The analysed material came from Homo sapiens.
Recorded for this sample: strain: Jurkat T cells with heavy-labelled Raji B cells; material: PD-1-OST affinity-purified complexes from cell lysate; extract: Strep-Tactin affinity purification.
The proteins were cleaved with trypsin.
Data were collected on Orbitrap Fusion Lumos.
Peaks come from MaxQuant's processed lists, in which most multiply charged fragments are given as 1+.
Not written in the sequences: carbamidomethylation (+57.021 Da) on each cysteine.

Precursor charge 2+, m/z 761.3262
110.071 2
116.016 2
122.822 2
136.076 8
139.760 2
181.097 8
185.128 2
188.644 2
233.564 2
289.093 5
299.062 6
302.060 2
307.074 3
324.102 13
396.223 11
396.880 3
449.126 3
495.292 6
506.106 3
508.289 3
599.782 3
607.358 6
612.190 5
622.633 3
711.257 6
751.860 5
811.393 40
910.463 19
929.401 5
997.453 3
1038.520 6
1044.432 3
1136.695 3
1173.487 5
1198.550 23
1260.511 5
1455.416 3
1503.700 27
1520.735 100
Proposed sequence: YCCQVSNDVGPGR[Label:13C(6)15N(4)] (secure)
Mods: a heavy SILAC label on R13
Share of listed intensity explained: 41%
Bond coverage: 7 of 12
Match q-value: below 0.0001
Protein: B-cell receptor CD22 (CD22, P20273)
Observed mass: 1520.638 Da
Order not fixed by the main ion series: Y1-C2, S6-D8, G10-G12
Ion assignments:
y8 811.393
y11 1198.550
y9 910.463
b2 324.102
y4 396.223
imm Y 136.076
y10 1038.520
y5 495.292
b5 711.257
b4 612.190
y11++ 599.782
int. CCQ 449.126
y1 185.128